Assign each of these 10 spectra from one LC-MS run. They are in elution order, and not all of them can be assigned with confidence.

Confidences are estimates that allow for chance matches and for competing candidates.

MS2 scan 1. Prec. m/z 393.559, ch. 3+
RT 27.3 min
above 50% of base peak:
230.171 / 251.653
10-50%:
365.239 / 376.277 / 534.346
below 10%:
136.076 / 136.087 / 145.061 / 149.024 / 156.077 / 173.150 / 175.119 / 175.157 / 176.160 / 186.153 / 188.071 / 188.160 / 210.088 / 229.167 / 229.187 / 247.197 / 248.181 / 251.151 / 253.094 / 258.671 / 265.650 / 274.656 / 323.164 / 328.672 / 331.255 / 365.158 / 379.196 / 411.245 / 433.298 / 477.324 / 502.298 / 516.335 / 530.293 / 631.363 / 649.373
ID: no confident match
Measured neutral mass: 1177.655 Da

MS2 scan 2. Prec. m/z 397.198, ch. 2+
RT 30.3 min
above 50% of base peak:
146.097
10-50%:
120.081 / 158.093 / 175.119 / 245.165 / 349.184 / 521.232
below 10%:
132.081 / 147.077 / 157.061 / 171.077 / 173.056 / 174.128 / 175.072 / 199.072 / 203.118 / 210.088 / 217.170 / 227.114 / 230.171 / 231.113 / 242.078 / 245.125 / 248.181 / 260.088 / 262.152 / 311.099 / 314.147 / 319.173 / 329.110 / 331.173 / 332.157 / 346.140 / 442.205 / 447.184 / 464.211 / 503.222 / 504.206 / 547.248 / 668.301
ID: not identified
Measured neutral mass: 792.381 Da

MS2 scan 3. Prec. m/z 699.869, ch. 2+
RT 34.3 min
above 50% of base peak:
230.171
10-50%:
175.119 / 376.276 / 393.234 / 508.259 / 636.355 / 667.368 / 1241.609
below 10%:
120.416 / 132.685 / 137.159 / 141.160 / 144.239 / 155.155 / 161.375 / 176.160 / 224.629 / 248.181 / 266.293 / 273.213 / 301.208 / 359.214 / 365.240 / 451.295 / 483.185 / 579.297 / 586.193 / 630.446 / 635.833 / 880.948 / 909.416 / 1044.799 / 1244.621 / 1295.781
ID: (tmt)-YDASNENK(tmt) - more likely than not
Measured neutral mass: 1397.723 Da
Peak annotations: 230.171 whole tag | 365.240 a(1) | 376.276 y(1) | 393.234 b(1) | 508.259 b(2) | 579.297 b(3) | 909.416 b(6)

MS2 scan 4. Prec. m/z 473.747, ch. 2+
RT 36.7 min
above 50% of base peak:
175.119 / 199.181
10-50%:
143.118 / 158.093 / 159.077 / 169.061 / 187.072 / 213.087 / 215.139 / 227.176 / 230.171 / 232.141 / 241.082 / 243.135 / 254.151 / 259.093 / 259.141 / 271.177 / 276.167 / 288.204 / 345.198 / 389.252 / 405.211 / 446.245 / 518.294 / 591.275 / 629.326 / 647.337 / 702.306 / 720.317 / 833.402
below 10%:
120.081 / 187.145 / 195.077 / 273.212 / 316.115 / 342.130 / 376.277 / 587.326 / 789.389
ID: unassigned
Measured neutral mass: 945.479 Da

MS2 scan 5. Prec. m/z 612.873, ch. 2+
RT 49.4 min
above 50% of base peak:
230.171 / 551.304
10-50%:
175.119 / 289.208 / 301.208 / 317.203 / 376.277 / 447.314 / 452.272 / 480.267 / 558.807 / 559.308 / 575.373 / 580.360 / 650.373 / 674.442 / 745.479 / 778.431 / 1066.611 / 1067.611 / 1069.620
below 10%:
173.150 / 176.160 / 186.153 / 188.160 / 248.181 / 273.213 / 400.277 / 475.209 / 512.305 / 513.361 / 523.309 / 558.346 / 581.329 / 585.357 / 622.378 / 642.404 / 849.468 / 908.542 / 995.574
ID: unknown
Measured neutral mass: 1223.731 Da

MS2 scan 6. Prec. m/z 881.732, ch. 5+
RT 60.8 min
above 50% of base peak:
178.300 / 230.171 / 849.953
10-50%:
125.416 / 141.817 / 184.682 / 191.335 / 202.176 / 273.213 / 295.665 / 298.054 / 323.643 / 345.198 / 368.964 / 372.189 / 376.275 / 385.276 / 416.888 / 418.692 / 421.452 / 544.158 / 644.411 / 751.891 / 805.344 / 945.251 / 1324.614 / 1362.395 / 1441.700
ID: none found
Measured neutral mass: 4403.624 Da

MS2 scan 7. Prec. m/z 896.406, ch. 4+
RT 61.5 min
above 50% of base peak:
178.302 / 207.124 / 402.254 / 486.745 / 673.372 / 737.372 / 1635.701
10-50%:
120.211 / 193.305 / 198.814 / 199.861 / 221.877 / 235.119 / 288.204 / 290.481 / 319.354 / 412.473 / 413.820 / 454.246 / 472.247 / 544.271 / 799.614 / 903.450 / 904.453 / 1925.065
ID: unassigned
Measured neutral mass: 3581.595 Da

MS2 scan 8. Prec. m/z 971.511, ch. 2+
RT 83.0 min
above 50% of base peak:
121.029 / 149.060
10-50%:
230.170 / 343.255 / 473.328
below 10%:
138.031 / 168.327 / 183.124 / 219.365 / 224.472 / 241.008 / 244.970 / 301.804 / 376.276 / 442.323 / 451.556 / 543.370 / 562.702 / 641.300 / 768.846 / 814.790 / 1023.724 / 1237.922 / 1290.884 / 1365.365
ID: (tmt)-LVTPEDDEPDEPK(tmt) - more likely than not
Measured neutral mass: 1941.007 Da
Peak annotations: 230.170 whole tag | 343.255 b(1) | 376.276 y(1) | 442.323 b(2) | 473.328 y(2) | 543.370 b(3)

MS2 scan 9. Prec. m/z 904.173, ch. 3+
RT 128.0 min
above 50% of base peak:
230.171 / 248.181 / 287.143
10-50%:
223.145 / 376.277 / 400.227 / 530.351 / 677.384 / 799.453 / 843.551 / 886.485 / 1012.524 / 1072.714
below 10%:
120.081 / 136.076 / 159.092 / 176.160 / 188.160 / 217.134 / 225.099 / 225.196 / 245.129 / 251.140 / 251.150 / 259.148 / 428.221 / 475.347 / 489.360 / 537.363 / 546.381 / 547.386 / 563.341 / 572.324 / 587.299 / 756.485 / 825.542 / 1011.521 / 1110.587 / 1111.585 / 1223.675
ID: no confident match
Measured neutral mass: 2709.497 Da

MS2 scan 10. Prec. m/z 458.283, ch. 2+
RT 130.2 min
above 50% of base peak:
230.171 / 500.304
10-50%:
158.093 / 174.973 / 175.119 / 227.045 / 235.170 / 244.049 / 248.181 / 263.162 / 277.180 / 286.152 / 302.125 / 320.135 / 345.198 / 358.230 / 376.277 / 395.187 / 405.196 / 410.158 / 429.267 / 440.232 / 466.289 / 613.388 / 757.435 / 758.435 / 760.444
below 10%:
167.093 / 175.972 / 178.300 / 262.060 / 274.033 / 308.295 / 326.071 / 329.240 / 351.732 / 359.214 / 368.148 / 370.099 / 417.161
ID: no peptide assigned
Measured neutral mass: 914.551 Da

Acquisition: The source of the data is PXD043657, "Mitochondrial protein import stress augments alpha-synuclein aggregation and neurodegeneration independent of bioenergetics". The sample comes from Mus musculus. Sample details: material: spinal cord, Triton X-100 insoluble fraction; extract: 0.5% Triton X-100 insoluble fraction. Cleaved with trypsin. The spectra were recorded on Orbitrap Fusion Lumos.